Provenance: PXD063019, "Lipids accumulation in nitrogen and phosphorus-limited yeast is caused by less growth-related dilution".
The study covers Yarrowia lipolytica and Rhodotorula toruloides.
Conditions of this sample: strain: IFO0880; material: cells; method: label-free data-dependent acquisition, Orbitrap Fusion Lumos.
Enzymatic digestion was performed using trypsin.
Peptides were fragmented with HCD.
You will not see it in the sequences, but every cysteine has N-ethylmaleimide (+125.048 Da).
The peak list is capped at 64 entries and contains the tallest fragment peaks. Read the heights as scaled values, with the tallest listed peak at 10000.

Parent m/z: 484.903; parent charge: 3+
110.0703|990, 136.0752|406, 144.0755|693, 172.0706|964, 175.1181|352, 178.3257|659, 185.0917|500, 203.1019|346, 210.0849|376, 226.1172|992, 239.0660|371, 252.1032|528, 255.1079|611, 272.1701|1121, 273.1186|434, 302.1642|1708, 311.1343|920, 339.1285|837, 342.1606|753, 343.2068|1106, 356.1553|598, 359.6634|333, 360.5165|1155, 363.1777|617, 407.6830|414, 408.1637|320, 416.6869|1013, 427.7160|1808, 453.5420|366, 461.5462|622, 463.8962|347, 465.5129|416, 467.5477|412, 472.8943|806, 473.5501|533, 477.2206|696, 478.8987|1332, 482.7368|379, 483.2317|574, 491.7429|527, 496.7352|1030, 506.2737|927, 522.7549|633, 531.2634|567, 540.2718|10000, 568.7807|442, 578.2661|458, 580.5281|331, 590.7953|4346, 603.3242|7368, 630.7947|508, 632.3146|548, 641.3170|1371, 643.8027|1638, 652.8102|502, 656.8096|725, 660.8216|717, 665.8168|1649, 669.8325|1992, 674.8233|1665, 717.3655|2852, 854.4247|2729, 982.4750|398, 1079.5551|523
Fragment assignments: {"y1 +R": 175.12, "y2 +P": 272.17, "y3 +A": 343.21, "y4 +Y": 506.27, "y5 +P": 603.32, "y5++": 302.16, "y6 +N": 717.37, "y7 +H": 854.42, "y7++": 427.72, "y8 +Q": 982.48, "y8++": 491.74, "y9++ +P": 540.27, "y10++ +T": 590.80, "y11++ +T": 641.32, "y12++ +G": 669.83, "b2 +NG": 172.07, "b3 +T": 273.12, "y8-NH3++": 483.23, "y11-H2O++": 632.31, "y12-H2O++": 660.82, "b3-H2O": 255.11, "b4-H2O": 356.16, "b7-H2O++": 359.66, "b8-H2O++": 416.69, "b12-H2O++": 630.79, "a2": 144.08, "prec-H2O+++": 478.90, "int(TT-H2O)": 185.09, "int(TT)": 203.10, "int(PQ)": 226.12, "int(PQH)": 363.18, "int(PQHN)": 477.22, "immonium H": 110.07, "immonium Y": 136.08}
Peptide: NGTTPQHNPYAPR (0.99)
Mods: none; Chemical formula: C62H93N21O20; Theoretical neutral mass: 1451.6906 Da; Precursor neutral mass: 1451.687 Da